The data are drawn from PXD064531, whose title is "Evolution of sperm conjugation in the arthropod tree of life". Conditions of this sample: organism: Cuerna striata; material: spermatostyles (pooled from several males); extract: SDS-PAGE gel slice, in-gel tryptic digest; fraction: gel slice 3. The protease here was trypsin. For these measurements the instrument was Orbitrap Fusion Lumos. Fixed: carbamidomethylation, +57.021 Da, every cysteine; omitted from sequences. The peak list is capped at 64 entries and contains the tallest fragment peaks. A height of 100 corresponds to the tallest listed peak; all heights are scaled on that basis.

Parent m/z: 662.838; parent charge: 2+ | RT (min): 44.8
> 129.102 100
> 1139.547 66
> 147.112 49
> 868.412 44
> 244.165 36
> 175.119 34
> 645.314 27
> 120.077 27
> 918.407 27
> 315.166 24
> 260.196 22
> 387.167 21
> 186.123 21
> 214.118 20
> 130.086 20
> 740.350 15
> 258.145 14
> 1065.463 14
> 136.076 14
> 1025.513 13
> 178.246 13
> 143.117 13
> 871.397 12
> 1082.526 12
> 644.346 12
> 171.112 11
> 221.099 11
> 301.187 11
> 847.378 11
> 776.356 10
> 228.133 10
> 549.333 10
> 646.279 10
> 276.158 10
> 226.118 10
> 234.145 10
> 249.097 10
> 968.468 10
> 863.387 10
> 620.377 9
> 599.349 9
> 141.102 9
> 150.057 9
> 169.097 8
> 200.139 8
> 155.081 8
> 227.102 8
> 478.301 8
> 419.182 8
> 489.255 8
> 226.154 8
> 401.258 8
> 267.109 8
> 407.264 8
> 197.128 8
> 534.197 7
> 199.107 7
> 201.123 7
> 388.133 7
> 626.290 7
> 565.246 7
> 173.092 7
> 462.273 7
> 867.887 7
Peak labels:
- y1 +K, 147.11
- y2 +L, 260.20
- y3 +F, 407.26
- y4 +A, 478.30
- y5 +A, 549.33
- y6 +A, 620.38
- y10, 1025.51
- y11 +G, 1082.53
- y12 +G, 1139.55
- b2 +GK, 186.12
- b10, 847.38
- b11 +A, 918.41
- y1-H2O, 129.10
- y1-NH3, 130.09
- b2-NH3, 169.10
- b3-NH3, 226.12
- AAA internal, 214.12
- TAAA internal, 315.17
Plausible peptides:
1) GKGGGSCTAAAFLK, 0.99
Modified residues: only the fixed ones
Elemental formula: C56H93N17O18S
Theoretical neutral mass: 1323.6605 Da
Share of listed intensity explained: 43%
Bond coverage: 9 of 13
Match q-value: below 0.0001
Protein match: Cytosol aminopeptidase (g.16878, A0A1B6FFC7)
Location: 467-480
Stretches of unproven order: G1-K2, G5-T8